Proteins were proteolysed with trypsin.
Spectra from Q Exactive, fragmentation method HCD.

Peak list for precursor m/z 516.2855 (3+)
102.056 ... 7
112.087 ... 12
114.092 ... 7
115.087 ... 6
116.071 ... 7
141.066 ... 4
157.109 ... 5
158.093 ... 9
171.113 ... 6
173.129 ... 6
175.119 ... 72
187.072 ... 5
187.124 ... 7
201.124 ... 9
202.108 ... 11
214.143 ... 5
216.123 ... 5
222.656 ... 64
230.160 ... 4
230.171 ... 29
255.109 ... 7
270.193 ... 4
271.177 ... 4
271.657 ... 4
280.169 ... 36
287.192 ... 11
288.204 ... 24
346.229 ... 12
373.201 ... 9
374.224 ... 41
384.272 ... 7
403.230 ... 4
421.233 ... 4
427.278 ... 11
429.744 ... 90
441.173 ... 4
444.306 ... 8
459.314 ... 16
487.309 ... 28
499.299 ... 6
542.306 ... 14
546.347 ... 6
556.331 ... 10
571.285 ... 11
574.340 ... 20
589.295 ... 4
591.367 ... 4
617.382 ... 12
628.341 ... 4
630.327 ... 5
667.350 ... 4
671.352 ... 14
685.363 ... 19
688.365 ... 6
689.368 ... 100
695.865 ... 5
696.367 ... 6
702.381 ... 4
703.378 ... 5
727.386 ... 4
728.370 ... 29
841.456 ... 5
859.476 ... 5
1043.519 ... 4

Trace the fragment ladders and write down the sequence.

The precursor's neutral mass is 1545.835 Da, given m/z 516.2855 and charge 3+.

y series from the C-terminal end, starting value H2O + H+ (19.018):
y1 175.119: +156.101 = R
y2 288.204: +113.085 = L/I
y3 444.306: +156.102 = R
From the end of the y ladder to the whole peptide (MH+): 1102.54 = an open gap

Reading from the N-terminal end, the b series starts at a proton (1.007):
b1 287.192: +286.185 = G with the terminal +229.16
b2 374.224: +87.032 = S
b3 487.309: +113.085 = L/I
b4 574.340: +87.031 = S
b5 689.368: +115.028 = D
b7 859.476: +170.108 = a gap that may be A + V, or G + L/I (this step gives no order)

The complement of y 444.306 lies 244.07 from b 859.476: a gap that may be D + E (this step gives no order)

Sequence with mass gaps: (tmt)-GSLSD[170.108][244.07]RLR. Each L may be isoleucine.

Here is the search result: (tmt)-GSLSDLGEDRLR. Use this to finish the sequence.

- LG: calculated 170.106, observed 170.108
- ED: calculated 244.070, observed 244.07
Whole peptide: calculated 1545.831 Da, measured 1545.835.

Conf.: almost certain
Peak annotations: 689.37 is b5, 429.74 is y7^2, 175.12 is y1, 222.66 is y3^2, 374.22 is b2, 280.17 is y4^2, 230.17 is tag ion, 728.37 is y6-17, 487.31 is b3, 288.20 is y2, 574.34 is b4, 459.31 is a3, 542.31 is y4-17, 671.35 is b5-18, 112.09 is imm R-17, 346.23 is a2, 287.19 is b1, 427.28 is y3-17, 556.33 is b4-18, 201.12 is int. SL, 373.20 is y6^2, 158.09 is y1-17, 444.31 is y3, 102.06 is imm E, 173.13 is int. SL-28, 171.11 is int. LG, 546.35 is a4, 214.14 is y3-17^2, 187.07 is int. GE, 630.33 is b10^2, 157.11 is y1-18, 841.46 is b7-18, 859.48 is b7, 271.66 is y4-17^2, 421.23 is y7-17^2, 270.19 is y2-18, 727.39 is y6-18, 1043.52 is y9-17, 271.18 is y2-17